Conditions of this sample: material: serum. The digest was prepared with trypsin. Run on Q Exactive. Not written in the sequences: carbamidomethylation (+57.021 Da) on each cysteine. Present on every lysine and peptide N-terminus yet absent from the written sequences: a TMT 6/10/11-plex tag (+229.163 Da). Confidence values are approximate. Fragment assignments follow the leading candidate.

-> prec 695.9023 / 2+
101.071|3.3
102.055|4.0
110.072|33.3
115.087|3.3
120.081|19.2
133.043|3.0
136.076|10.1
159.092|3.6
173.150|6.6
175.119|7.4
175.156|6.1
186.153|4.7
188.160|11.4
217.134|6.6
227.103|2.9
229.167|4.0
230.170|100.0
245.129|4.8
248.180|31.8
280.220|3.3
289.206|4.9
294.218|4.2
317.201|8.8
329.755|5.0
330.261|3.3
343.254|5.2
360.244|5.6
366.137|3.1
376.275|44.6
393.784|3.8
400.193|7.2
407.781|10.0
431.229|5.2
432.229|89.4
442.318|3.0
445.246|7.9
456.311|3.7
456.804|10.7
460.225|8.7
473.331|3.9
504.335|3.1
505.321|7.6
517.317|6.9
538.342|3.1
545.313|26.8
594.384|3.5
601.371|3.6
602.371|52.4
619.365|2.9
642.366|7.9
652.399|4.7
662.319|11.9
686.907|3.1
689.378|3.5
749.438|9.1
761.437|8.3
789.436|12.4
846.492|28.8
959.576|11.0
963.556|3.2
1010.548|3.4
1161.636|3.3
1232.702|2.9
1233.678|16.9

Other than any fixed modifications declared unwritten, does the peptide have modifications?
No modification to report.

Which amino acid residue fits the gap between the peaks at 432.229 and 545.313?
The match is leucine or isoleucine (L/I): gap 113.084, residue mass 113.084.

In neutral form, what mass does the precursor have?
(m/z − 1.00728) × 2 = 1389.790 Da.

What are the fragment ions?
376.275 = y1 | 505.321 = y2 | 602.371 = y3 | 749.438 = y4 | 846.492 = y5 | 959.576 = y6 | 317.201 = b1 | 432.229 = b2 | 545.313 = b3 | 642.366 = b4 | 789.436 = b5 | 289.206 = a1 | 517.317 = a3 | 761.437 = a5 | 217.134 = internal-PF-CO | 227.103 = internal-PE | 245.129 = internal-PF | 102.055 = imm(E) | 120.081 = imm(F) | 230.170 = intact tag

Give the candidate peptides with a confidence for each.
SDLPFPEK (0.99)

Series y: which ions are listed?
y1, y2, y3, y4, y5 and y6.

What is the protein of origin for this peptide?
Ig-like domain-containing protein (G5E5T5), residues 363 to 370; the same sequence is also encoded elsewhere (other genes: 3).

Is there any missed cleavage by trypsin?
No.